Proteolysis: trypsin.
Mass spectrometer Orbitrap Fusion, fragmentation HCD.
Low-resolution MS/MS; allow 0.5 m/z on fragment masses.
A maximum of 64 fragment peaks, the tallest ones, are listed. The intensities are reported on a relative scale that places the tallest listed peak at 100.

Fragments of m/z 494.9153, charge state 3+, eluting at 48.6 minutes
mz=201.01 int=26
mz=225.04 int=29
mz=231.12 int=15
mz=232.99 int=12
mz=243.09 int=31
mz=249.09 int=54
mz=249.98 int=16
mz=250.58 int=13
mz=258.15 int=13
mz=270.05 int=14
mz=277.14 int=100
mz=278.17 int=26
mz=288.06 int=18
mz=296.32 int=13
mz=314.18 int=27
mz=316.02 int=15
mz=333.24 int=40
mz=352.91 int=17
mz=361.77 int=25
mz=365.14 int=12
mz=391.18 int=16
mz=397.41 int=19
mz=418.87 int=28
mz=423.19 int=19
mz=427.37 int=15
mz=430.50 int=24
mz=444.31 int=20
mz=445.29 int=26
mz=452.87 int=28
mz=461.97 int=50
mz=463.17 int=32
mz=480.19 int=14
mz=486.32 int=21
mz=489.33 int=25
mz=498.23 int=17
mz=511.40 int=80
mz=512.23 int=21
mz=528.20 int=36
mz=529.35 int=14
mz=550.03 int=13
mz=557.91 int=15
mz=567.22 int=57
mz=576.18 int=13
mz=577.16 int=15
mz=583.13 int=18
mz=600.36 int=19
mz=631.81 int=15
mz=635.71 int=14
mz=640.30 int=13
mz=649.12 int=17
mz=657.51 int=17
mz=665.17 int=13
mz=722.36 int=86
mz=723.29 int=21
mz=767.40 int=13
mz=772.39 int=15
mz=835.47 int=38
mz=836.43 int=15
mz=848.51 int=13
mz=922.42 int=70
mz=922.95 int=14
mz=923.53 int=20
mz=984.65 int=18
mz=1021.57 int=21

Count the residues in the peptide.
Its length is 14 residues.

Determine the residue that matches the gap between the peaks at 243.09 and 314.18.
A gap of 71.09 fits alanine (A), residue mass 71.04.

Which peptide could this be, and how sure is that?
- GQFEVSLGHTIASH - 0.99

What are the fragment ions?
243.09 -> y2 +SH, 314.18 -> y3 +A, 528.20 -> y5 +TI, 722.36 -> y7 +GH, 361.77 -> y7^2, 835.47 -> y8 +L, 922.42 -> y9 +S, 461.97 -> y9^2, 1021.57 -> y10 +V, 511.40 -> y10^2, 333.24 -> b3 or y6^2, 529.35 -> y5 iso1, 723.29 -> y7 iso1, 836.43 -> y8 iso1

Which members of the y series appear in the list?
y2, y3, y5, y7, y8, y9 and y10.

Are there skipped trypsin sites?
There are none.

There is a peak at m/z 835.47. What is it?
m/z 835.47 is assigned as y8, that is, the last 8 residues (LGHTIASH), charge 1+.